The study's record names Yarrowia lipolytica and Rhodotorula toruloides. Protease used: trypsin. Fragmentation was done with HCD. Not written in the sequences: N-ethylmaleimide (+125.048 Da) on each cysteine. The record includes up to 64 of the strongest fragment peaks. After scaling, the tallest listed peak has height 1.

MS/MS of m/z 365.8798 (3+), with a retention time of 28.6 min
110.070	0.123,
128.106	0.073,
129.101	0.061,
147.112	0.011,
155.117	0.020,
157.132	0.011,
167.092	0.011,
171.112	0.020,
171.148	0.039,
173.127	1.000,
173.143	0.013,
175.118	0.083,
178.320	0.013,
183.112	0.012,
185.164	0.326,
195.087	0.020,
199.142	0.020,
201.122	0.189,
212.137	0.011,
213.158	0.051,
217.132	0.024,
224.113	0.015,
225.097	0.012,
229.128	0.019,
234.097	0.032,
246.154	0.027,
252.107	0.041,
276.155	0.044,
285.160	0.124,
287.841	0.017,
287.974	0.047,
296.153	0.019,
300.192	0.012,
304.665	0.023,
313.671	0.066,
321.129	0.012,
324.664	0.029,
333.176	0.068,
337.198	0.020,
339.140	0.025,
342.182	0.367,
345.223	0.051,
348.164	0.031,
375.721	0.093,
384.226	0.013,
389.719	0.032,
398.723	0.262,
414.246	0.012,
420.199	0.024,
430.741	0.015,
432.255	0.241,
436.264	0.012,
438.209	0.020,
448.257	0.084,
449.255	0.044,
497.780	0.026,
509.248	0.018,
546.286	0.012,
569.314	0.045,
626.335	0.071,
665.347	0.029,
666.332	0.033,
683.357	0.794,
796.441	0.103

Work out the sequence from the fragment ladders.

Precursor m/z 365.8798 at 3+ works out to 1094.618 Da neutral mass.

The y ions, taken from the C-terminus, build up from water plus a proton (19.018):
y1 175.118: +156.100 = R
y2 246.154: +71.036 = A
y3 345.223: +99.069 = V
y4 432.255: +87.032 = S
y5 569.314: +137.059 = H
y6 626.335: +57.021 = G
y7 683.357: +57.022 = G
y8 796.441: +113.084 = L/I
Subtract the last y ion from the whole peptide (MH+): 299.18 = a gap that this step does not resolve

Take a proton (1.007) as the start and read the b series from the N-terminus:
b2 201.122: +200.115 = a gap that fits L/I + S, or T + V (order open)
b3 300.192: +99.070 = V

The steps fix [200.115 Da]VLGGHSVAR, where a mass stands for residues that they leave open. Each L may be isoleucine.

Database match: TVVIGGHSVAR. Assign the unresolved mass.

200.115: TV, 200.116 by calculation
The whole peptide comes to 1094.620 Da, against 1094.618 measured.

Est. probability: 99%
What each peak is: immonium H = 110.070, internal GH-CO = 167.092, internal IG = 171.112, internal VV-CO = 171.148, a2 = 173.127, y1 = 175.118, b2-H2O = 183.112, internal VI-CO = 185.164, internal GH = 195.087, internal VV = 199.142, b2 = 201.122, internal VI = 213.158, internal HS = 225.097, y2-NH3 = 229.128, y2 = 246.154, internal GGH = 252.107, y5-H2O 2+ = 276.155, y5 2+ = 285.160, b3 = 300.192, y6-H2O 2+ = 304.665, y6 2+ = 313.671, y7-H2O 2+ = 333.176, internal GGHS = 339.140, y7 2+ = 342.182, y3 = 345.223, y8-H2O 2+ = 389.719, y8 2+ = 398.723, y4-H2O = 414.246, y4 = 432.255, y9 2+ = 448.257, y5 = 569.314, y6 = 626.335, y7-H2O = 665.347, y7-NH3 = 666.332, y7 = 683.357, y8 = 796.441